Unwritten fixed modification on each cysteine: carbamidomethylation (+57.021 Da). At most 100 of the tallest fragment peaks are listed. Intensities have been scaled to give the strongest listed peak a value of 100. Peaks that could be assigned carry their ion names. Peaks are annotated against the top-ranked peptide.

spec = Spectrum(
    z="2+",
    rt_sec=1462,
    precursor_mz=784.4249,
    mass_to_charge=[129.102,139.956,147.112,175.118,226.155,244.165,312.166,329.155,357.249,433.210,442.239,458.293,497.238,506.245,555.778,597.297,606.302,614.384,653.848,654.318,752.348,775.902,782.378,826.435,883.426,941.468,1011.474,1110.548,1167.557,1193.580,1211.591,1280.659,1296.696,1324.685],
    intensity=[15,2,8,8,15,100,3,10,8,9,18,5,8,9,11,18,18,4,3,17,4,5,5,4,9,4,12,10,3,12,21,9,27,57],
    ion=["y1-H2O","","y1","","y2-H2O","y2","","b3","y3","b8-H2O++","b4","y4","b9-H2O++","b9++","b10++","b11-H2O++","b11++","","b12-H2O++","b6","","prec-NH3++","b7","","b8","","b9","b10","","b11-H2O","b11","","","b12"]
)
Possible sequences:
1. RGDIPDQTQVTIPK 0.99
Chemical formula: C67H114N20O23
Calculated mass: 1566.8366 Da
Mass error: -0.8 ppm
Backbone bonds with an ion: 10 of 13
Neutral mass: 1566.835 Da
Stretches of unproven order: R1-D3, P5-D6

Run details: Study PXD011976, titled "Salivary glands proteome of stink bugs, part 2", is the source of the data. Taxonomy: Nezara viridula. The sample: material: salivary glands; sex and stage: mature female; extract: soluble protein extract, trypsin digest. Protease: trypsin. For these measurements the instrument was Q Exactive Plus.